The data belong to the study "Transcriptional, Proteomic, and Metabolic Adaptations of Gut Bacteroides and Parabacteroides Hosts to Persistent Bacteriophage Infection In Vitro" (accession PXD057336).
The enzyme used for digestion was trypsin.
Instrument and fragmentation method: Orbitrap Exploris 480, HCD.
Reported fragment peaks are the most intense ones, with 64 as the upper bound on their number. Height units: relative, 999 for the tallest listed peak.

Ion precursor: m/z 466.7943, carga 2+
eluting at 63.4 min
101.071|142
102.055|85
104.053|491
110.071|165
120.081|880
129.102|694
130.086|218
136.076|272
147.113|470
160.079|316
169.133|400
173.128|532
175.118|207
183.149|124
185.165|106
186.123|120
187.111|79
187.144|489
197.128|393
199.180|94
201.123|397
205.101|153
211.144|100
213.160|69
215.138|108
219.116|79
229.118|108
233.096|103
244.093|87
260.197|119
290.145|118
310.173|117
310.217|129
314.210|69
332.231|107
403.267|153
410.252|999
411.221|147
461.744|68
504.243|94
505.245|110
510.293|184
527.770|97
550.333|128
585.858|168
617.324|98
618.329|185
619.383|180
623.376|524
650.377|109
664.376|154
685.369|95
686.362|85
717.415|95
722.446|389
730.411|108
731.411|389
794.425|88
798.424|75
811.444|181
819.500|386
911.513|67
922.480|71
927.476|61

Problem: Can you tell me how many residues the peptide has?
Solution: The peptide has 8 residues.

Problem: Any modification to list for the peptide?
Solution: Nope.

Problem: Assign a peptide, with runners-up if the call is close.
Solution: IPVIVTYK
Confidence: 99%

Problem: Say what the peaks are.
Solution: y1-H2O 129.102 | y1-NH3 130.086 | Imm-Y 136.076 | y1 147.113 | a2 183.149 | b2 211.144 | y2 310.173 | b3 310.217 | int IVT 314.210 | y7²⁺ 410.252 | y3 411.221 | y4 510.293 | y5 623.376 | y6 722.446 | y7 819.500
Probable co-eluting peptide: MTIDQFNFAGKK (3+), giving b2 233.096 | y3 332.231 | y4 403.267 | y5 550.333 | y6 664.376 | y7 811.444